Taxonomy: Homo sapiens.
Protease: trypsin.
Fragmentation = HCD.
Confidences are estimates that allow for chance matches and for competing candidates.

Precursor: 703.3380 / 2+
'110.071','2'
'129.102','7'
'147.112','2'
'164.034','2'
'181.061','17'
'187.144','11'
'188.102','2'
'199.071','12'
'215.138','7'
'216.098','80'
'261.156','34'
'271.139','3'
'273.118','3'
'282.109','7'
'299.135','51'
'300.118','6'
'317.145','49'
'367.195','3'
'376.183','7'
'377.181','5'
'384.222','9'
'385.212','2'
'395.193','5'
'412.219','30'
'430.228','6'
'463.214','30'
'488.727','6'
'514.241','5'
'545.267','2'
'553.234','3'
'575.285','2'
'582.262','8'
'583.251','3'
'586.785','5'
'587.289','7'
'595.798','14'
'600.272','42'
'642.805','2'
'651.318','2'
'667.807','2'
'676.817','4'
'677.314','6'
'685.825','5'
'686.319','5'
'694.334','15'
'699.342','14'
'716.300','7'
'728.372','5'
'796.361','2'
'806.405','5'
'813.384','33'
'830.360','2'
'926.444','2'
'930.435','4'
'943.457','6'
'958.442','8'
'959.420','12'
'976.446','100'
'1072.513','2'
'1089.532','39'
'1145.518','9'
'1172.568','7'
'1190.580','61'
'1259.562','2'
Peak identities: 147.112 is y1, 261.156 is y2, 376.183 is y3, 463.214 is y4, 600.272 is y5, 699.342 is y6, 813.384 is y7, 976.446 is y8, 488.727 is y8 2+, 1089.532 is y9, 545.267 is y9 2+, 1190.580 is y10, 595.798 is y10 2+, 216.098 is b2, 317.145 is b3, 430.228 is b4, 806.405 is b7, 943.457 is b8, 1145.518 is b10, 1259.562 is b11, 129.102 is y1-H2O, 582.262 is y5-H2O, 583.251 is y5-NH3, 796.361 is y7-NH3, 958.442 is y8-H2O, 959.420 is y8-NH3, 1072.513 is y9-NH3, 1172.568 is y10-H2O, 586.785 is y10-H2O 2+, 199.071 is b2-NH3, 299.135 is b3-H2O, 300.118 is b3-NH3, 412.219 is b4-H2O, 575.285 is b5-H2O, 926.444 is b8-NH3, 188.102 is a2, 694.334 is parent-H2O 2+, 187.144 is internal TI-CO, 215.138 is internal TI, 377.181 is internal YNV, 514.241 is internal YNVH, 110.071 is immonium H, 587.289 is y10-H2O 2+ M+1
Proposed sequence: SQTIYNVHSDNK (prob. 99%)
Modifications: none; Chemical formula: C59H92N18O22; Monoisotopic mass: 1404.6634 Da; Mass error: -1.4 ppm; Cleavages seen: 10 of 11; Protein: F-box/LRR-repeat protein 5 (FBXL5, Q9UKA1); Protein positions: 73-84; Precursor neutral mass: 1404.661 Da